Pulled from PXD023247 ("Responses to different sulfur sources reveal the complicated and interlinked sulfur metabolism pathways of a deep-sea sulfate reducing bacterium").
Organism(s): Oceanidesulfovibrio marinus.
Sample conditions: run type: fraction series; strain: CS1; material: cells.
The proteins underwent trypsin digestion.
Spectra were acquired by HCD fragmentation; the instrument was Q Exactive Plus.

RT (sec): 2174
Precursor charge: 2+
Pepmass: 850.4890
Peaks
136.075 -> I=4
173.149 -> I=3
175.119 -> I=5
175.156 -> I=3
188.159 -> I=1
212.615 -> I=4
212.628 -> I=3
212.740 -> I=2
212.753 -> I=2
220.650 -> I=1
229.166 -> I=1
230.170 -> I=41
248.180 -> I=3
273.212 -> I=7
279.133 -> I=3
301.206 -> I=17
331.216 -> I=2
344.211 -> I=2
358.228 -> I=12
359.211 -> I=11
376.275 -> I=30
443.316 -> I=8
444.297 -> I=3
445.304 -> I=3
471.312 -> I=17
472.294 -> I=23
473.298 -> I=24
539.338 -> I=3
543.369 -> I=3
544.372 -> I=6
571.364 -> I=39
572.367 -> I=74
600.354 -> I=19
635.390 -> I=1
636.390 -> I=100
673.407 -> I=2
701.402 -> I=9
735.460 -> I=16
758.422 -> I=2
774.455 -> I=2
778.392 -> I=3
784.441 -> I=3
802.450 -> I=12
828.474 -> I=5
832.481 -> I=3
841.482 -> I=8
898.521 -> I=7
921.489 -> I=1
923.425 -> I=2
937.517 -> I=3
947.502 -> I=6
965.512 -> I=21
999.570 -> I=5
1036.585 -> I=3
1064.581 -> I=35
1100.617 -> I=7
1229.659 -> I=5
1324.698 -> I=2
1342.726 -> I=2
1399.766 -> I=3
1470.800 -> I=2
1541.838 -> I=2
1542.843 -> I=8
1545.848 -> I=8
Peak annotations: 136.075 imm(Y) | 230.170 cleaved tag | 273.212 a1 | 301.206 b1 | 358.228 b2 | 376.275 y1 | 443.316 a3 | 471.312 b3 | 539.338 y2 | 600.354 b4 | 636.390 y3 | 673.407 a5 | 701.402 b5 | 735.460 y4 | 774.455 a6 | 784.441 b6-H2O | 802.450 b6 | 841.482 precursor-H2O^2 | 898.521 y5 | 937.517 a7 | 947.502 b7-H2O | 965.512 b7 | 999.570 y6 | 1036.585 a8 | 1064.581 b8 | 1100.617 y7 | 1229.659 y8 | 1324.698 b10 | 1399.766 y10
Potential peptides: {"(tmt)-AGIETTYVPYK(tmt)": "99%"}
Mods: a TMT 6/10/11-plex tag on the N-terminus and a TMT 6/10/11-plex tag on K11
Elemental formula: C74[13C]8H128N14[15N]2O22
Calculated monoisotopic mass: 1698.9598 Da
Precursor error: +2.1 ppm
Explained intensity: 61%
Cleavages seen: 10 of 10
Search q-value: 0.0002
Protein's organism: Oceanidesulfovibrio marinus
Precursor neutral mass: 1698.963 Da
Order not shown by the fragments: none